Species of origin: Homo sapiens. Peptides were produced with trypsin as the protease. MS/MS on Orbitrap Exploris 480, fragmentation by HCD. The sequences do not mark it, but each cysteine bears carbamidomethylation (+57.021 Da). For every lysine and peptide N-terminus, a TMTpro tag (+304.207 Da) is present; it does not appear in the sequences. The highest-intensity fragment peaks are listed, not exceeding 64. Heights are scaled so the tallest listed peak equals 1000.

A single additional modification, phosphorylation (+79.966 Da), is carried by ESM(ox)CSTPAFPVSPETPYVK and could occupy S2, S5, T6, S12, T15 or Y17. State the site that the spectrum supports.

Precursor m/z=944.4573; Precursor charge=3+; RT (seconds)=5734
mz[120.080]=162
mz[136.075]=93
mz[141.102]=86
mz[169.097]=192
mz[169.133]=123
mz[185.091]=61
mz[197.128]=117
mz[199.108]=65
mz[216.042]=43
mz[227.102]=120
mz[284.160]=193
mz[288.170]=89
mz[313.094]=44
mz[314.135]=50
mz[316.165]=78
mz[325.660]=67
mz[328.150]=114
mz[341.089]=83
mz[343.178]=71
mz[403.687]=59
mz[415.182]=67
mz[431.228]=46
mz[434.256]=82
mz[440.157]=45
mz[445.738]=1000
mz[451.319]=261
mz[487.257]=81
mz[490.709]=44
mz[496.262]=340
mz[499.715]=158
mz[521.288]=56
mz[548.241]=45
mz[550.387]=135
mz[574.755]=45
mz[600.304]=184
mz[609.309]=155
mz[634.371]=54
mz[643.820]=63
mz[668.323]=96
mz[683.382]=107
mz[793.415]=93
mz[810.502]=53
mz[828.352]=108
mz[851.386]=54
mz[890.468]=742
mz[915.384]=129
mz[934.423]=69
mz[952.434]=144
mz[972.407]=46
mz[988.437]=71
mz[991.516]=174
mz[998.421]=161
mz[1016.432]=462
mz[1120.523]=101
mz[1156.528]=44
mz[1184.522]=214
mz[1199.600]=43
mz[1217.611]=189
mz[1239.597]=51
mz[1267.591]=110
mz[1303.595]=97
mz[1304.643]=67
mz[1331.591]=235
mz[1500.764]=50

It is Y17, and not T15, that fits y4++ at 445.738, y3 at 793.415 and y4 at 890.468. Take y4++ at 445.738, y5++ at 496.262 and y4 at 890.468: this evidence fits Y17 and not S12. The ion evidence from y4++ at 445.738, y4 at 890.468 and b6 at 1016.432 matches a modified Y17 and not a modification on T6. The residue carrying it is Y17: ESM(ox)CSTPAFPVSPETPY(ph)VK.

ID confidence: 0.99
Annotated peaks:
- y1, 451.319
- y2, 550.387
- y3, 793.415
- y4, 890.468
- y4++, 445.738
- y5, 991.516
- y5++, 496.262
- y7, 1217.611
- y7++, 609.309
- y8, 1304.643
- y10, 1500.764
- b1, 434.256
- b2, 521.288
- b3, 668.323
- b4, 828.352
- b5, 915.384
- b6, 1016.432
- b8, 1184.522
- b9, 1331.591
- y5-H2O++, 487.257
- y7-H2O, 1199.600
- y7-H2O++, 600.304
- y8-H2O++, 643.820
- b5-CH4SO, 851.386
- b6-CH4SO, 952.434
- b6-H2O, 998.421
- b8-CH4SO, 1120.523
- b9-CH4SO, 1267.591
- a6, 988.437
- a8, 1156.528
- a9, 1303.595
- int PA-CO, 141.102
- int PA, 169.097
- int PV-CO, 169.133
- int SP, 185.091
- int PV, 197.128
- int TP, 199.108
- int PE, 227.102
- int PVS, 284.160
- int PY(ph)-CO, 313.094
- int SPE, 314.135
- int PAF, 316.165
- int PET, 328.150
- int PY(ph), 341.089
- int SPET, 415.182
- int FPVS, 431.228
- int PY(ph)V, 440.157
- F immonium, 120.080
- Y immonium, 136.075
- Y(ph) immonium, 216.042